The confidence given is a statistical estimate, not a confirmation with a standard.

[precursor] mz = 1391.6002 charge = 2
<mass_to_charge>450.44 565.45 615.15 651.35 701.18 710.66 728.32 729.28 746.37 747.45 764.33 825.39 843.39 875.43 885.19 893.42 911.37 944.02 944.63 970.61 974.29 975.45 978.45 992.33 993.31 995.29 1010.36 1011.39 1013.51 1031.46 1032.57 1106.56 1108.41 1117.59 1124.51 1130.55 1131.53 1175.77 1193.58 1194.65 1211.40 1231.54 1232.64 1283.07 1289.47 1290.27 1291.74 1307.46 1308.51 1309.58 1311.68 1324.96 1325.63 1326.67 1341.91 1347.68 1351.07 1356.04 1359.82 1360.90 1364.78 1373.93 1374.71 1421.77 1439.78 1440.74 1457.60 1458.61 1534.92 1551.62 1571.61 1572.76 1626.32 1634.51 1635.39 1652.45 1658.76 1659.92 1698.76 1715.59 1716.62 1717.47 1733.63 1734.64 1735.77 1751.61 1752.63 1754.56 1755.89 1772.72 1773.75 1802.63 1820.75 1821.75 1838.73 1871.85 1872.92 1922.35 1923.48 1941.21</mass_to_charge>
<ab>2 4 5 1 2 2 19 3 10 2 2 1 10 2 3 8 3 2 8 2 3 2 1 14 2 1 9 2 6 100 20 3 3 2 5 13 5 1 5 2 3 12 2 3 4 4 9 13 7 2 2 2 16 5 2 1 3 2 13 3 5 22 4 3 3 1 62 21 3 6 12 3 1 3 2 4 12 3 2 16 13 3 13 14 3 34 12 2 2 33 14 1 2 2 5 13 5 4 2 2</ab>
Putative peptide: EAGYETIM[+15.9949]VNSNPETVSTDYDTSDK
Assignment confidence: confident
Precursor mass error: +1.7 ppm
Intensity explained: 70%
Backbone bonds with an ion: 13 of 24
Neutral mass: 2781.186 Da
Annotation:
728.32 y(6)
843.39 y(7) +D
1031.46 y(9) +ST
1130.55 y(10) +V
1231.54 y(11) +T
1457.60 y(13) +PE
1571.61 y(14) +N
1658.76 y(15) +S
1772.72 y(16) +N
1871.85 y(17) +V
1291.74 y(23)++
764.33 b(7)
911.37 b(8) +M[+15.9949]
1124.51 b(10) +VN
1211.40 b(11) +S
1325.63 b(12) +N
1551.62 b(14) +PE
1751.61 b(16) +TV
1838.73 b(17) +S
1013.51 y(9)-H2O
1439.78 y(13)-H2O
746.37 b(7)-H2O
893.42 b(8)-H2O
992.33 b(9)-H2O
1106.56 b(10)-H2O
1193.58 b(11)-H2O
1307.46 b(12)-H2O
1820.75 b(17)-H2O
1010.36 b(9) or y(18)++
729.28 y(6) 13C
747.45 b(7)-H2O 13C
993.31 b(9)-H2O 13C
1032.57 y(9) 13C
1131.53 y(10) 13C
1232.64 y(11) 13C
1326.67 b(12) 13C
1440.74 y(13)-H2O 13C
1458.61 y(13) 13C
1572.76 y(14) 13C
1659.92 y(15) 13C
1752.63 b(16) 13C
1773.75 y(16) 13C
1872.92 y(17) 13C

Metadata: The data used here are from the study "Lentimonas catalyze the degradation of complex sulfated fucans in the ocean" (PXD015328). The study examines how the marine verrucomicrobium Lentimonas sp. CC4 degrades complex sulfated fucans from brown algae using a large plasmid carrying many glycoside hydrolases and sulfatases. Proteomes were compared across cultures grown in minimal medium on different carbon sources (iota-carrageenan, galactose, fucose, and sulfated fucans from two algae), in triplicate. Conditions of this sample: organism: Lentimonas sp; material: cells; extract: soluble proteins, in-gel tryptic digest. The peptides come from proteins digested with trypsin. Precursors were fragmented using CID; instrument: LTQ Orbitrap. Low-resolution MS/MS; allow 0.5 m/z on fragment masses.